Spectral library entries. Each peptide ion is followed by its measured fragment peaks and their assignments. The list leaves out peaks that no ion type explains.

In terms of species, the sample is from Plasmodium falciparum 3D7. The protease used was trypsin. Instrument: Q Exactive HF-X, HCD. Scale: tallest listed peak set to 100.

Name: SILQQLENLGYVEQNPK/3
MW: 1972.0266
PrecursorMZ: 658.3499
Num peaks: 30
136.076 100 imm(Y)
147.114 7 y1
173.129 81 a2
201.124 46 b2
242.151 33 int. LQ
244.167 41 y2
314.209 11 b3
341.184 10 y3-NH3
357.180 12 int. LEN
358.213 26 y3
370.211 16 int. LQQ
442.266 10 b4
469.244 15 y4-NH3
485.235 7 int. QLEN
486.270 30 y4
552.312 6 b5-H2O
570.324 16 b5
581.296 7 y10²⁺
597.297 15 y5-H2O
615.313 89 y5
683.412 14 b6
714.382 86 y6
812.450 10 b7
877.447 37 y7
909.477 6 b8-NH3
926.503 15 b8
934.467 85 y8
1039.576 8 b9
1047.544 7 y9
1079.581 6 b10-NH3
Estimated confidence: 0.99

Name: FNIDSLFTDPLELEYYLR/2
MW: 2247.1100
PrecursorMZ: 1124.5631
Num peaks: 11
175.120 14 y1
262.120 52 b2
340.188 31 int. PLE
427.220 17 int. TDPL
614.331 12 y4
856.459 14 y6
1195.638 100 y9
1310.665 31 y10
1411.713 47 y11
1558.786 56 y12
1758.889 14 y14
Estimated confidence: 0.99

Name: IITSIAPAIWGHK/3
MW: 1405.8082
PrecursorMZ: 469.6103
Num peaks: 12
110.072 22 imm(H)
129.103 46 y1-H2O
199.181 100 a2
227.176 28 b2
284.161 43 int. ITS-H2O
302.171 13 int. ITS
341.191 12 y3
404.727 11 y7²⁺
527.274 25 y4
640.356 11 y5
711.394 14 y6
808.449 65 y7
Estimated confidence: 0.99

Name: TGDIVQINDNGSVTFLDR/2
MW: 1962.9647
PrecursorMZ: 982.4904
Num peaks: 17
175.119 31 y1
274.104 87 b3
290.146 17 y2
341.218 20 int. IVQ
359.191 45 a4
387.187 39 b4
550.297 19 y4
596.308 16 b6-H2O
614.312 20 b6
651.348 21 y5
1008.509 22 y9
1123.545 22 y10
1237.584 100 y11
1350.655 36 y12
1351.656 47 y12 isotope
1461.680 28 y13-NH3
1478.707 37 y13
Estimated confidence: 0.99

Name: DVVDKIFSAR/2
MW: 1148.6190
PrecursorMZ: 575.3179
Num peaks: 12
84.082 27 imm(K-NH3)
86.097 89 imm(L/I)
88.041 14 a1
187.110 100 a2
215.104 83 b2
314.173 10 b3
468.273 22 y8²⁺
480.259 48 y4
593.346 50 y5
721.437 26 y6
836.468 57 y7
935.537 37 y8
Estimated confidence: 0.99